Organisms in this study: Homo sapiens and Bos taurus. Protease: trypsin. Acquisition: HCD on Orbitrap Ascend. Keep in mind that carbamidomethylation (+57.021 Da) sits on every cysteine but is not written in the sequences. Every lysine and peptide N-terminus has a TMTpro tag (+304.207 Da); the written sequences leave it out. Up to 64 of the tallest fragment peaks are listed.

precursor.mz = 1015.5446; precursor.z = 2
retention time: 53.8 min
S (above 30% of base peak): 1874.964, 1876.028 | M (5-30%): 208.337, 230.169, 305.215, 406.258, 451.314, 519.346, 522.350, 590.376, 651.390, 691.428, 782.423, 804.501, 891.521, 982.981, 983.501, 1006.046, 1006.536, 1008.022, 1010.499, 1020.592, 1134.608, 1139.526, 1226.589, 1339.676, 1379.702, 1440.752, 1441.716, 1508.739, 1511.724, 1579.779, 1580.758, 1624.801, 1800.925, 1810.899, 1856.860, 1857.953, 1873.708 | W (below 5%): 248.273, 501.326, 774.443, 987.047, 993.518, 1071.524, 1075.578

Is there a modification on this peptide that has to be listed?
None to report.

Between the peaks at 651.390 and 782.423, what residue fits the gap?
Gap: 131.033 | Match: methionine (M) | Residue mass: 131.040

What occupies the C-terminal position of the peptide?
Lysine, K.

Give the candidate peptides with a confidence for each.
TLATLSENNMEAK
Assignment confidence: 0.99

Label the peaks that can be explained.
451.314	y1 +K
522.350	y2 +A
651.390	y3 +E
782.423	y4 +M
1010.499	y6 +NN
1226.589	y8 +SE
1339.676	y9 +L
1511.724	y11 +AT
406.258	b1 +T
519.346	b2 +L
590.376	b3 +A
691.428	b4 +T
804.501	b5 +L
891.521	b6 +S
1020.592	b7 +E
1134.608	b8 +N
1379.702	b10 +NM
1508.739	b11 +E
1579.779	b12 +A
501.326	b2-H2O
1006.536	parent-H2O++

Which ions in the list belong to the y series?
y1, y2, y3, y4, y6, y8, y9 and y11.